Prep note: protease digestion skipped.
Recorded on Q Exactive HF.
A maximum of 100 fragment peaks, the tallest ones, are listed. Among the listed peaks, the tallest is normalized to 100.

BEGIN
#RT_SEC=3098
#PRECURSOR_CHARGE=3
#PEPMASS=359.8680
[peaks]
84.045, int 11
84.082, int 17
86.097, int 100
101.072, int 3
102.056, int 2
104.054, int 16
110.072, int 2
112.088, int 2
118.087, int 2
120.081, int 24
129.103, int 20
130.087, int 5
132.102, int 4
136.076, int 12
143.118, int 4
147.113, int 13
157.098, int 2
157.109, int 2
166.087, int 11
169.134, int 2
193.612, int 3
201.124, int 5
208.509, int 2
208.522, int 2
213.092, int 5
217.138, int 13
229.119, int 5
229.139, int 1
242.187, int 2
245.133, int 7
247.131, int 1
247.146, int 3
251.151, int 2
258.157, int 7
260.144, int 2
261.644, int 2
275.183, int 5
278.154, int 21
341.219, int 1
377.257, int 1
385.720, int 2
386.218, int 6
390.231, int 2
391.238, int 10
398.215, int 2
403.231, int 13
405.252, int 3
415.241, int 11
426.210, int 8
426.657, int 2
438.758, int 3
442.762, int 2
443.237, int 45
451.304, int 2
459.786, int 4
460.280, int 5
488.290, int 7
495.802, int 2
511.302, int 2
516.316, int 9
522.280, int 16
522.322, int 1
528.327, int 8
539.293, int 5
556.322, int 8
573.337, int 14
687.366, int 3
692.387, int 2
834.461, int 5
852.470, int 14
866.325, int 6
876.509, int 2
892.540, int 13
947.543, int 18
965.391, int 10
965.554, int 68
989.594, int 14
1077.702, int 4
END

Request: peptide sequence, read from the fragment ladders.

The precursor appears at m/z 359.8680 with charge 3+; its neutral mass is 1076.582 Da.

Reading from the C-terminal end, the y series starts at water plus a proton (19.018):
y1 147.113: +128.095 = K
y2 278.154: +131.041 = M
y3 391.238: +113.084 = L/I
y4 522.280: +131.042 = M
y6 692.387: +170.107 = a gap that could be A + V, or G + L/I
From the last y ion to the whole peptide (MH+): 385.20 = an unassigned stretch

b ions, from the N-terminus, starting at a proton (1.007):
b2 258.157: +257.150 = a gap that could be E + K, or R + T
b3 386.218: +128.061 = Q
b4 443.237: +57.019 = G
b5 556.322: +113.085 = L/I
b6 687.366: +131.044 = M
From the last b ion to the whole peptide (MH+, less water): 372.21 = an unassigned stretch

These singly charged ions give only part of the sequence: {257.150}QGLMLMK. Mass does not tell L from I, so L stands for either.

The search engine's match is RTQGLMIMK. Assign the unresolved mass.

257.150: RT, 257.149 by calculation
Calculated mass 1076.583 Da; observed 1076.582 Da.

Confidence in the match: 99%
Peak identities: 86.097 imm L/I; 443.237 b4; 278.154 y2; 129.103 y1-18; 84.082 imm K-17; 104.054 imm M; 522.280 y4; 147.113 y1; 415.241 a4; 84.045 imm Q-17; 391.238 y3; 528.327 a5; 556.322 b5; 426.210 b4-17; 258.157 b2; 386.218 b3; 539.293 b5-17; 130.087 y1-17; 193.612 b3^2+; 101.072 imm Q; 687.366 b6; 112.088 imm R-17; 260.144 y2-18; 692.387 y6; 261.644 y4^2+